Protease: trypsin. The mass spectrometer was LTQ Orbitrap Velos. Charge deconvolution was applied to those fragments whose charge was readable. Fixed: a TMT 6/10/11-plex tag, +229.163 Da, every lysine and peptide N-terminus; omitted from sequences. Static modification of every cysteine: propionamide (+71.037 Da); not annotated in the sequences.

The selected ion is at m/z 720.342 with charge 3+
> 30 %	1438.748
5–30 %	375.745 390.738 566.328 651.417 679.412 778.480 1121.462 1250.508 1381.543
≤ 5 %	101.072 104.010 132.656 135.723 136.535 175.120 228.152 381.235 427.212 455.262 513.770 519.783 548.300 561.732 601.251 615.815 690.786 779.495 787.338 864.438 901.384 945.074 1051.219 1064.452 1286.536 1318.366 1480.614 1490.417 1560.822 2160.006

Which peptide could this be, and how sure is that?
{"AHQLVMEGYNWCHDR": "99%"}

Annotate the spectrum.
* 101.072 = immonium Q
* 175.120 = y1
* 381.235 = b5-NH3++
* 427.212 = y3
* 455.262 = b6++
* 519.783 = b7++
* 548.300 = b8++
* 566.328 = b3
* 601.251 = y4
* 651.417 = a4
* 679.412 = b4
* 778.480 = b5
* 787.338 = y5
* 901.384 = y6
* 1064.452 = y7
* 1121.462 = y8
* 1250.508 = y9
* 1381.543 = y10
* 1480.614 = y11

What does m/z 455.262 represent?
What appears at m/z 455.262 is b6++, namely the first 6 residues (AHQLVM), charge 2+.

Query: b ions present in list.
b3, b4, b5, b6, b7 and b8.